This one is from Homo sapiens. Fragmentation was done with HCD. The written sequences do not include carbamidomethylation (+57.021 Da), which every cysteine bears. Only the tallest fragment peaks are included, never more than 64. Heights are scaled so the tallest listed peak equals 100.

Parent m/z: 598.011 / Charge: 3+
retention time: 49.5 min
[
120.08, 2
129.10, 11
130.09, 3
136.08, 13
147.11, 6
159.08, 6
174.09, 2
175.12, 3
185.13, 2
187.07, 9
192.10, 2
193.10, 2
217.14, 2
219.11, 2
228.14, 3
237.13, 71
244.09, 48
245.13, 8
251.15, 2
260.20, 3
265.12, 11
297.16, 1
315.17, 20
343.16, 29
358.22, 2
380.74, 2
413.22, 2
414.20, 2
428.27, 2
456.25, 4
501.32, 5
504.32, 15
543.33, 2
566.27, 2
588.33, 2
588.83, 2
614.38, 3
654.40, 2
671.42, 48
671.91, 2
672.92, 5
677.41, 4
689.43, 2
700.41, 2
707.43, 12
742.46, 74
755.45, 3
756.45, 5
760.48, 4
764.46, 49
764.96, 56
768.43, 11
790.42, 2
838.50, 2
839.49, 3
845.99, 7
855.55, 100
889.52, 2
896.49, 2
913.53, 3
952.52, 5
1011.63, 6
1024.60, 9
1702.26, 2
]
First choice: TYNAARLLEAGKPFIK, 99%
Elemental formula: C83H134N22O22
Calculated mass: 1791.0043 Da
Intensity explained: 39%
From protein: Short/branched chain specific acyl-CoA dehydrogenase, mitochondrial (ACADSB, P45954)
Residues: 350-365
Organism: Homo sapiens
Neutral mass: 1791.011 Da
Ion assignments:
* 120.08 = immonium F
* 129.10 = y1-H2O
* 130.09 = y1-NH3
* 136.08 = immonium Y
* 147.11 = y1
* 237.13 = a2
* 260.20 = y2
* 265.12 = b2
* 358.22 = PFI internal
* 380.74 = y7++
* 413.22 = NAAR internal
* 504.32 = y4
* 671.91 = y12++
* 689.43 = y6
* 707.43 = y13++
* 755.45 = y14-H2O++
* 760.48 = y7
* 764.46 = y14++
* 764.96 = y14++ iso1
* 790.42 = b7
* 845.99 = y15++
* 889.52 = y8